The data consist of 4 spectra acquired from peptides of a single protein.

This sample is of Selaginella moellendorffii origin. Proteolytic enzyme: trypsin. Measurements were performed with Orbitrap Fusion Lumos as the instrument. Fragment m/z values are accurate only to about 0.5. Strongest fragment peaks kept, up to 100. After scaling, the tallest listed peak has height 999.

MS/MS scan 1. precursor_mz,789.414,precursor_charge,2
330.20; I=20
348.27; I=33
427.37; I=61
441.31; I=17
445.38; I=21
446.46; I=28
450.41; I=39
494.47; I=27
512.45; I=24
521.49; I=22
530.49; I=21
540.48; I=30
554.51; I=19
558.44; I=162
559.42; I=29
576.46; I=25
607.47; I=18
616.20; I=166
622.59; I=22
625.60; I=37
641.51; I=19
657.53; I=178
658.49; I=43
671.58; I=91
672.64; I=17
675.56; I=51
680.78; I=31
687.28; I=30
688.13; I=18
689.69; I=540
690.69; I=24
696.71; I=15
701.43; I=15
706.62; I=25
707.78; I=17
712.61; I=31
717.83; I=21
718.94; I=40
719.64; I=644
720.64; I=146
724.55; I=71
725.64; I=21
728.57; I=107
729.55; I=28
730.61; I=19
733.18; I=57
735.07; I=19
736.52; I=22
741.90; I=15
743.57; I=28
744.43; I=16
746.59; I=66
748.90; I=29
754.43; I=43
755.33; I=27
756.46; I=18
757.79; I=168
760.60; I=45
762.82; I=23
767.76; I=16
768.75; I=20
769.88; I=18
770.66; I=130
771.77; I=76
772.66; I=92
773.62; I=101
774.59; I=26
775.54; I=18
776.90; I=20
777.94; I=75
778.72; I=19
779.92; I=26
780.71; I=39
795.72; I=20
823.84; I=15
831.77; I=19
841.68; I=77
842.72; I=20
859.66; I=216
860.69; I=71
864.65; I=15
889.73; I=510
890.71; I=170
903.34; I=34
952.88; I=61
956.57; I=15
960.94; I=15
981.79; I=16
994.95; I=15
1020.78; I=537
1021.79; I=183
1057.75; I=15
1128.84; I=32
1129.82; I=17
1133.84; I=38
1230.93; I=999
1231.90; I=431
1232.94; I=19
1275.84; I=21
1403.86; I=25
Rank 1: ISM(ox)PIMVAPTAFQR
Confidence: very high, 99%
Lower-ranked matches: nothing close
Assigned peaks: 1230.93 [y11]; 719.64 [y6]; 689.69 [y12^2+ or b6]; 1020.78 [y9]; 889.73 [y8]; 1231.90 [y11 isotope]; 859.66 [b8]; 1021.79 [y9 isotope]; 890.71 [y8 isotope]; 616.20 [y11^2+]; 558.44 [b5]; 720.64 [y6 isotope]; 770.66 [b7-18]; 773.62 [y7-17]; 772.66 [y7-18]; 671.58 [b6-18]; 841.68 [b8-18]; 771.77 [b7-18 isotope]; 860.69 [b8 isotope]; 427.37 [b4-18]; 733.18 [y13^2+]; 760.60 [a7]; 780.71 [precursor-18^2+]; 450.41 [y3]; 1133.84 [y10]; 348.27 [b3]; 1128.84 [b11]; 540.48 [b5-18]; 559.42 [b5 isotope]; 774.59 [y7-17 isotope]; 1403.86 [b13]; 521.49 [y4]; 622.59 [y5]; 530.49 [a5]; 445.38 [b4]; 1275.84 [b12]; 842.72 [b8-18 isotope]; 672.64 [b6-18 isotope]; 1129.82 [b11 isotope]; 1057.75 [b10]

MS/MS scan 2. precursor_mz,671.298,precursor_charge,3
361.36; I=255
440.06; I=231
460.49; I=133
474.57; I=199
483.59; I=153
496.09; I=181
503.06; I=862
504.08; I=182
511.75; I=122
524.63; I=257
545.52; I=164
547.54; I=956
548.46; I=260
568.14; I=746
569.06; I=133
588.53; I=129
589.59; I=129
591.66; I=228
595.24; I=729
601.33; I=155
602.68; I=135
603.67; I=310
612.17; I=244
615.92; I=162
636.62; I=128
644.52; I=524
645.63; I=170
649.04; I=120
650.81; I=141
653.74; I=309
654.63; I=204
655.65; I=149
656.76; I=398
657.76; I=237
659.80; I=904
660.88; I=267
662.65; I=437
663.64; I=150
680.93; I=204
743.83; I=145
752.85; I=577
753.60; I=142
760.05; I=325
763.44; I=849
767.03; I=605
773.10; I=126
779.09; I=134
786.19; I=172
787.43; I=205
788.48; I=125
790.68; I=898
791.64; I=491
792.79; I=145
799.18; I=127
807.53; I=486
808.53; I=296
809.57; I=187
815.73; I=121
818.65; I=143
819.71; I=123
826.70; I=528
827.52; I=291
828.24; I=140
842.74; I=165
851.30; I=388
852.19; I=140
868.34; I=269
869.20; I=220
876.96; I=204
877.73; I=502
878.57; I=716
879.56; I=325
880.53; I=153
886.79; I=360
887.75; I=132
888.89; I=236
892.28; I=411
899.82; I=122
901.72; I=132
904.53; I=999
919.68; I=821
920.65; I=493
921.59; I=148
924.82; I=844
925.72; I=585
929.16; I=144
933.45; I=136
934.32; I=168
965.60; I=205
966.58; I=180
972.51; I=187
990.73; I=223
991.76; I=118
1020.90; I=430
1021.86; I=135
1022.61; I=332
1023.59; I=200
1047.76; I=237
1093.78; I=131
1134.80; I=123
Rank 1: M(ox)AFDYYASGAEDQWTLK
Confidence: very high, 99%
Lower-ranked matches: nothing close
Assigned peaks: 547.54 [y4]; 790.68 [y6]; 503.06 [b9-18^2+]; 919.68 [y7]; 568.14 [y10^2+]; 878.57 [b7]; 826.70 [b14^2+]; 644.52 [b5]; 920.65 [y7 isotope]; 791.64 [y6 isotope]; 807.53 [b6]; 1022.61 [b9]; 879.56 [b7 isotope]; 603.67 [y11^2+]; 808.53 [b6 isotope]; 548.46 [y4 isotope]; 524.63 [y9^2+]; 361.36 [y3]; 612.17 [b11^2+]; 1047.76 [y9]; 990.73 [y8]; 965.60 [b8]; 1023.59 [b9 isotope]; 496.09 [y8^2+]; 645.63 [b5 isotope]; 483.59 [b8^2+]; 1134.80 [y10]; 991.76 [y8 isotope]

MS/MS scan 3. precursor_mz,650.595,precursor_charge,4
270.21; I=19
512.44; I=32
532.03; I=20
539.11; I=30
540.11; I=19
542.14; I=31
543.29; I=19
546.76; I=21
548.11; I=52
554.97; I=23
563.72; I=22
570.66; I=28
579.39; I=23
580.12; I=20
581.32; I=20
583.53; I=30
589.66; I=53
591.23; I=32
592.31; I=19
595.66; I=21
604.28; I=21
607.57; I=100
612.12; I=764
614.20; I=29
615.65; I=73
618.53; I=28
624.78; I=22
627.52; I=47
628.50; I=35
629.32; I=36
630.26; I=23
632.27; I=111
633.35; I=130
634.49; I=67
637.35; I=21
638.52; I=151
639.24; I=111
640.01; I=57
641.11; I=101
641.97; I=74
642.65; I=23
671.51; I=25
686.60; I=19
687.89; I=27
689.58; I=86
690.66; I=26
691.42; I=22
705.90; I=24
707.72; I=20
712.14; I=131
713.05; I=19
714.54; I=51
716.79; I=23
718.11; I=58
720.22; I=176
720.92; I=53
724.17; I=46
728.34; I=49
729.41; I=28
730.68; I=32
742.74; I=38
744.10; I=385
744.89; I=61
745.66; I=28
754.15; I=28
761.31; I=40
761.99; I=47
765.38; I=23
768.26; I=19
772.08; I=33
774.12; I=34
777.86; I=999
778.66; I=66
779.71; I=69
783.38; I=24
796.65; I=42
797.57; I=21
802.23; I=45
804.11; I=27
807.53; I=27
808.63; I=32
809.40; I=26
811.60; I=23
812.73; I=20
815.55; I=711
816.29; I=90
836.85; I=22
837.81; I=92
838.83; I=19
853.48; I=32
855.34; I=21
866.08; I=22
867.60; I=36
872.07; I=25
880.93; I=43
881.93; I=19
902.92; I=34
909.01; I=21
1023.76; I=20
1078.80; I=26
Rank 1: GVITAEDAHIAVEAGAAGIIVSNHGAR
Confidence: very high, 98%
Lower-ranked matches: nothing close
Assigned peaks: 777.86 [y24^3+]; 612.12 [y13^2+]; 815.55 [y25^3+]; 744.10 [y23^3+]; 720.22 [y22^3+]; 638.52 [y14-18^2+]; 712.14 [y15^2+]; 641.11 [y6]; 689.58 [b14^2+]; 270.21 [b3]

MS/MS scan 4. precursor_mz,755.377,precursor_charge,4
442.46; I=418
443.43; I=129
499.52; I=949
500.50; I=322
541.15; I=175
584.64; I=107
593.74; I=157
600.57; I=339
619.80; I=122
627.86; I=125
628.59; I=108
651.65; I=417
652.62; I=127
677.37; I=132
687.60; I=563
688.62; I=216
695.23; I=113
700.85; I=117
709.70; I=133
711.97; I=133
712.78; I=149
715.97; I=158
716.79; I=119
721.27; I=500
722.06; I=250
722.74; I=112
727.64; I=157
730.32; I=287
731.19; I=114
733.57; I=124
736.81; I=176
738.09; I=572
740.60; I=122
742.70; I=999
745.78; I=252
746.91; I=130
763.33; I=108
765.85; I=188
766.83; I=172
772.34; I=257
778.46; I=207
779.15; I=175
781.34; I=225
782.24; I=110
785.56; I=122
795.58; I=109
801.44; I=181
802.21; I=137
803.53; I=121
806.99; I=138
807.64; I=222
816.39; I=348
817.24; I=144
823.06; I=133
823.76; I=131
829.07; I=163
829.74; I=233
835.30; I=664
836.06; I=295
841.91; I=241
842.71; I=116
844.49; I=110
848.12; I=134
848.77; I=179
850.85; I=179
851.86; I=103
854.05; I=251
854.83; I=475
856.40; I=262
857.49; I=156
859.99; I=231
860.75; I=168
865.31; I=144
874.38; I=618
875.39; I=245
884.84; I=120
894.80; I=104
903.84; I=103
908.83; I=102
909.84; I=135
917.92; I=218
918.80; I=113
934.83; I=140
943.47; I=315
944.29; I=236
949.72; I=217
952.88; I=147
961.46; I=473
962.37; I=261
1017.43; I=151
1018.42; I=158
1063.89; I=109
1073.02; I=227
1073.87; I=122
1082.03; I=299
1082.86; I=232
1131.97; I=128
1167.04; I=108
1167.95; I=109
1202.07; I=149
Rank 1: AVSSHGTIMTLSSWATSSVEEVASTGPGIR
Confidence: very high, 99%
Lower-ranked matches: nothing close
Assigned peaks: 499.52 [y5]; 874.38 [y17^2+]; 687.60 [y7]; 961.46 [y19^2+]; 442.46 [y4]; 651.65 [y13^2+]; 816.39 [b16^2+]; 600.57 [y6]; 500.50 [y5 isotope]; 745.78 [y15^2+]; 781.34 [y16^2+]; 917.92 [y18^2+]; 688.62 [y7 isotope]; 443.43 [y4 isotope]

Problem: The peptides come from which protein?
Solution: (S)-2-hydroxy-acid oxidase (SELMODRAFT_266585, D8QNN2).

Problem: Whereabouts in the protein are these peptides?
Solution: MAFDYYASGAEDQWTLK (24-40), ISMPIMVAPTAFQR (73-86), AVSSHGTIMTLSSWATSSVEEVASTGPGIR (99-128), GVITAEDAHIAVEAGAAGIIVSNHGAR (235-261).

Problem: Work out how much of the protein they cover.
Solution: Of the 371 residues in the protein, the peptides cover 88, or 24%.